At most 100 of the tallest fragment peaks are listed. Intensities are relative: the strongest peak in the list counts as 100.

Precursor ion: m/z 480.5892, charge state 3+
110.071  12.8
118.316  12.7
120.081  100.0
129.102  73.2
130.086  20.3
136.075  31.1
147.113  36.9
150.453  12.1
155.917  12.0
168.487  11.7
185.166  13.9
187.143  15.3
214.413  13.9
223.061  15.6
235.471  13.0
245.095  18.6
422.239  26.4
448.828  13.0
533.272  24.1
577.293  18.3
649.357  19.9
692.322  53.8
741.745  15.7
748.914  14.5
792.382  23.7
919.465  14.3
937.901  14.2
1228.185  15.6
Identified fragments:
Imm-F: 120.081
y1-18: 129.102
y1-17: 130.086
y1: 147.113
y3: 422.239
y4-17: 533.272
b5: 577.293
y5: 649.357
b6: 692.322
Interpretation: KVSDFDVVQFQK (confidence 0.90)
Explained intensity: 56% | Bond coverage: 5 of 11 | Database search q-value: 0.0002 | Protein: Aminopeptidase N (Fjoh_2928, A5FFR3) | Stretches of unproven order: K1-F5, V8-Q9, F10-Q11

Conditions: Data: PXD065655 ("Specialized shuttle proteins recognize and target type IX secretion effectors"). The biological source of the sample is Flavobacterium johnsoniae. The digest was prepared with trypsin. Acquisition was done on Q Exactive Plus. Fragment peaks have been charge-reduced to 1+ wherever their charge could be determined.